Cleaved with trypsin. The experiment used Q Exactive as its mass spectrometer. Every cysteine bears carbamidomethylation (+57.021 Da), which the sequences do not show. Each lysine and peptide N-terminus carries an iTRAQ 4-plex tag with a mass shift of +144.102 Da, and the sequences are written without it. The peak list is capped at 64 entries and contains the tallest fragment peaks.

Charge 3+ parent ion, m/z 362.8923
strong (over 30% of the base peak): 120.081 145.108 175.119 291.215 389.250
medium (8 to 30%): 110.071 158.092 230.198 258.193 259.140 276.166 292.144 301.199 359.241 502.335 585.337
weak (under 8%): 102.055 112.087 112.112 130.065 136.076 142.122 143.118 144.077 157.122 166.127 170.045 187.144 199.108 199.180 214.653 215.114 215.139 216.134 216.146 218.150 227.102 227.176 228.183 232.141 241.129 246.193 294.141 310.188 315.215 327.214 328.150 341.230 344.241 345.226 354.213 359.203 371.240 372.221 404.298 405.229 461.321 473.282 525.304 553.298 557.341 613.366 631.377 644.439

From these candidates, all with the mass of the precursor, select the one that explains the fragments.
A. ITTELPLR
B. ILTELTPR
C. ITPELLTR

Answer C: ITPELLTR.

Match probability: 0.99
Peak identities:
mz,ion
102.055,imm(E)
112.087,imm(R-NH3)
145.108,whole tag
158.092,y1-NH3
175.119,y1
230.198,a1
258.193,b1
259.140,y2-NH3
276.166,y2
328.150,int. TPE
341.230,b2-H2O
359.241,b2
371.240,y3-H2O
372.221,y3-NH3
389.250,y3
502.335,y4
557.341,a4
585.337,b4
613.366,y5-H2O
631.377,y5